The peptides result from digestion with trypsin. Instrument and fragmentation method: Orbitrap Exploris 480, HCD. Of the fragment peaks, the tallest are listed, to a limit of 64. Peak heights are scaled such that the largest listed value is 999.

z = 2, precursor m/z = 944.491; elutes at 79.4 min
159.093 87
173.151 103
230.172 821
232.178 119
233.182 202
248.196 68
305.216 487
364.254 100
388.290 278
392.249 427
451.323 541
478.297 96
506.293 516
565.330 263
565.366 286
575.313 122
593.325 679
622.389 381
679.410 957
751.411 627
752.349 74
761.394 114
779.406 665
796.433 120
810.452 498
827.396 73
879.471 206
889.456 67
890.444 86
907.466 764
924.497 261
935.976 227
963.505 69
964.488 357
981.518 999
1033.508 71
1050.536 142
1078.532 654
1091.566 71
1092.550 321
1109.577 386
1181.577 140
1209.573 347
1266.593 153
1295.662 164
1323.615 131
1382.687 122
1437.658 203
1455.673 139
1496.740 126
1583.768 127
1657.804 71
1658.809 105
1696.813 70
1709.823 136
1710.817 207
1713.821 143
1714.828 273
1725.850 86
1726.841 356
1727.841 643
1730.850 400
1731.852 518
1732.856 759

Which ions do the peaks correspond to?
| m/z | ion |
|---|---|
| 159.093 | W immonium |
| 305.216 | cleaved tag |
| 364.254 | a1 |
| 392.249 | b1 |
| 451.323 | y1 |
| 478.297 | a2 |
| 506.293 | b2 |
| 565.330 | a3 |
| 565.366 | y2 |
| 575.313 | b3-H2O |
| 593.325 | b3 |
| 622.389 | y3 |
| 679.410 | y4 |
| 751.411 | a4 |
| 761.394 | b4-H2O |
| 779.406 | b4 |
| 810.452 | y5 |
| 879.471 | a5 |
| 889.456 | b5-H2O |
| 890.444 | b5-NH3 |
| 907.466 | b5 |
| 924.497 | y6 |
| 935.976 | precursor-NH3²⁺ |
| 964.488 | b6 |
| 981.518 | y7 |
| 1050.536 | a7 |
| 1078.532 | b7 |
| 1092.550 | y8-NH3 |
| 1109.577 | y8 |
| 1181.577 | a8 |
| 1209.573 | b8 |
| 1266.593 | b9 |
| 1295.662 | y9 |
| 1323.615 | b10 |
| 1382.687 | y10 |
| 1437.658 | b11 |
| 1496.740 | y11 |

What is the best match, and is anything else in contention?
(tmtpro)-SNSWQGNMGGNK(tmtpro)
Reliability: 99%
Next best: n/a

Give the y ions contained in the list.
y1, y2, y3, y4, y5, y6, y7, y8, y9, y10 and y11.

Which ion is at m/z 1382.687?
Ion: y10. m/z: 1382.687. Corresponds to the last 10 residues (SWQGNMGGNK), charge 1+.